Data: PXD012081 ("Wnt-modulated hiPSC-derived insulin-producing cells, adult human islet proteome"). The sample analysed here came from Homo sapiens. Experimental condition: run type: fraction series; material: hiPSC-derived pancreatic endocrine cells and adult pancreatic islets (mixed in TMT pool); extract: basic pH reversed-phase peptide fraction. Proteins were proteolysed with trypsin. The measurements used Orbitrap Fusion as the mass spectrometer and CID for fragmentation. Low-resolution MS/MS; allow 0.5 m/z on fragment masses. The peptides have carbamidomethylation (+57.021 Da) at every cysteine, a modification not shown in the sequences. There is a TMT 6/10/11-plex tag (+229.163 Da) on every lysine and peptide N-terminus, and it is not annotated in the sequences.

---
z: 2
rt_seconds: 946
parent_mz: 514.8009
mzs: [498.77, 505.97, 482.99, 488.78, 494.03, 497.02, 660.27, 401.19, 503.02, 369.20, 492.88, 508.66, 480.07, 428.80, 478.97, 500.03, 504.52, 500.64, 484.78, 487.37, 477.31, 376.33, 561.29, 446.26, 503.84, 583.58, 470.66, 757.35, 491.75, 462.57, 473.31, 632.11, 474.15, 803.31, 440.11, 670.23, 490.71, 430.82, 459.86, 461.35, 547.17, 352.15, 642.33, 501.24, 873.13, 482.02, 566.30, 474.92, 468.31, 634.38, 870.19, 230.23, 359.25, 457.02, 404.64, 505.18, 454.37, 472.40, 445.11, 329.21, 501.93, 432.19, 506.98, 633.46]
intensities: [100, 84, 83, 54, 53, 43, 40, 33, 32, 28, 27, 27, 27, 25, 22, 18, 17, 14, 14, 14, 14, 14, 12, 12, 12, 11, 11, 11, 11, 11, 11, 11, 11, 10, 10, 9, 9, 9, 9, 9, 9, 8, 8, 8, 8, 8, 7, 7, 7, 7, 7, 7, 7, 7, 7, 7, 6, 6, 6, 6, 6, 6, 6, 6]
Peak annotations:
precursor-H2O^2 505.97
b(4) 660.27
y(3) 369.20
b(2) 446.26
b(5) 757.35
y(6) 670.23
b(3) 547.17
y(3)-NH3 352.15
b(4)-H2O 642.33
y(5)-NH3 566.30
b(1) 359.25
Best candidate: ESTLPPR [fairly high]
Mods: only the fixed ones; Mass error: +0.7 ppm; Taxon: Homo sapiens; Observed mass: 1027.587 Da